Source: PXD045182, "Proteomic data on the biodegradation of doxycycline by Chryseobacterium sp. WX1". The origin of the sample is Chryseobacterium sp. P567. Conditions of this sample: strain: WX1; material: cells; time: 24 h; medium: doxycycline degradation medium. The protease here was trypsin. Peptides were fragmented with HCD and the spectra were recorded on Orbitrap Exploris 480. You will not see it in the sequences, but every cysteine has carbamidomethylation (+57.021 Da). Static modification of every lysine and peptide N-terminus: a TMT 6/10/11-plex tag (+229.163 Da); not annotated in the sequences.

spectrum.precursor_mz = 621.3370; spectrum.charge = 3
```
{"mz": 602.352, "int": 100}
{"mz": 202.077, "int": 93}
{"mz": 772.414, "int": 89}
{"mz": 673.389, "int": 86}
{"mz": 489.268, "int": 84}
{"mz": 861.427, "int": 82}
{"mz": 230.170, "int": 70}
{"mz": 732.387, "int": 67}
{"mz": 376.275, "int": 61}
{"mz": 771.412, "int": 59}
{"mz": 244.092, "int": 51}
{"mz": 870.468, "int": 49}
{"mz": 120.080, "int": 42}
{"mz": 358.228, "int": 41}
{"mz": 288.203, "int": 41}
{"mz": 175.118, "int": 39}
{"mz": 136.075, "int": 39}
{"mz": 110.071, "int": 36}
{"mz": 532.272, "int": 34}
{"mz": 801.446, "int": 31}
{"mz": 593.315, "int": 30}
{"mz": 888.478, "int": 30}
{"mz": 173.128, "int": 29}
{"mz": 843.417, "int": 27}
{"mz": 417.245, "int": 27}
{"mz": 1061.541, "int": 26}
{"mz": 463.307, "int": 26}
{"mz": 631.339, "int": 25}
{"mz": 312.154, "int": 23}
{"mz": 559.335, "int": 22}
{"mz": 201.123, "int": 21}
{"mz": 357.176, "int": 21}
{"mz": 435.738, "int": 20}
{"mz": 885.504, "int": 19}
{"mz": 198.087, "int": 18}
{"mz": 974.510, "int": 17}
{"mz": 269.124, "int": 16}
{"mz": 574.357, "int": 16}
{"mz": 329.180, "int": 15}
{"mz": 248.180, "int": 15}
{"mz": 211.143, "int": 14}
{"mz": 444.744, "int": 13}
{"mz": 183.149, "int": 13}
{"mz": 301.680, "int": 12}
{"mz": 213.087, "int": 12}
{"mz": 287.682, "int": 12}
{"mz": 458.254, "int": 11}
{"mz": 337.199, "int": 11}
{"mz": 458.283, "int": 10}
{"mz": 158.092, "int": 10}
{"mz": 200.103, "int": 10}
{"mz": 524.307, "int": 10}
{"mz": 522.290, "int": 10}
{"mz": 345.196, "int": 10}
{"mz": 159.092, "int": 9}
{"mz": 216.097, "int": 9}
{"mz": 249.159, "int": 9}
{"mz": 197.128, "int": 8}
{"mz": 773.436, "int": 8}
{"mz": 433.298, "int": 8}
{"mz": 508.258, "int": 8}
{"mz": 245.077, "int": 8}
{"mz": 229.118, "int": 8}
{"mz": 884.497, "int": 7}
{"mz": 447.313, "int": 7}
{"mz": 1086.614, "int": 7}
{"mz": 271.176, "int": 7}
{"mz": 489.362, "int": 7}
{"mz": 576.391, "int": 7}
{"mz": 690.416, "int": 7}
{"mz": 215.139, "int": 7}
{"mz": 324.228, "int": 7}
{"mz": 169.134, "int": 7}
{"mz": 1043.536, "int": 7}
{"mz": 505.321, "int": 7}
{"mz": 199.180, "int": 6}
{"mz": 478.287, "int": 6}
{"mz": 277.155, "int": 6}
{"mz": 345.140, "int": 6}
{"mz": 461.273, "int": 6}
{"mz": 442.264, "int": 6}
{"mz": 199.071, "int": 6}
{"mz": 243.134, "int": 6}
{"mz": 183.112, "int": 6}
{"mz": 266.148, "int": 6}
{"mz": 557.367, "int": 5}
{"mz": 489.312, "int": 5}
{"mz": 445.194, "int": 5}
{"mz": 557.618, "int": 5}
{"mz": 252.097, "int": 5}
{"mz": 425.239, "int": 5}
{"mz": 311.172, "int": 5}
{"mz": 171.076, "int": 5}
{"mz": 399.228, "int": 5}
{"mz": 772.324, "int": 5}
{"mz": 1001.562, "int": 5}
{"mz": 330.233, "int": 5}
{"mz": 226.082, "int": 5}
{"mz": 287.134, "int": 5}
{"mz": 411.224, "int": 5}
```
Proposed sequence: QMIAQSIETVDEIR, probability 0.99
Modifications: only the fixed ones | Calculated monoisotopic mass: 1860.9818 Da | Precursor mass error: +4.0 ppm | Intensity explained: 52% | Bond coverage: 13 of 13
Peak identities: 158.09 is y1-NH3; 173.13 is int. SI-CO; 175.12 is y1; 183.11 is int. SI-H2O; 198.09 is int. QS-H2O; 200.10 is int. AQ; 201.12 is int. SI; 215.14 is int. IE-CO; 216.10 is int. QS; 230.17 is intact tag; 243.13 is int. IE; 245.08 is int. DE; 269.12 is int. AQS-H2O; 271.18 is y2-NH3; 287.13 is int. AQS; 288.20 is y2; 311.17 is int. QSI-H2O; 329.18 is int. QSI; 330.23 is a1; 358.23 is b1; 417.25 is y3; 445.19 is int. ETVD; 461.27 is a2; 489.27 is b2; 532.27 is y4; 574.36 is a3; 602.35 is b3; 631.34 is y5; 673.39 is b4; 732.39 is y6; 801.45 is b5; 843.42 is y7-H2O; 861.43 is y7; 870.47 is b6-H2O; 888.48 is b6; 974.51 is y8; 1001.56 is b7; 1043.54 is y9-H2O; 1061.54 is y9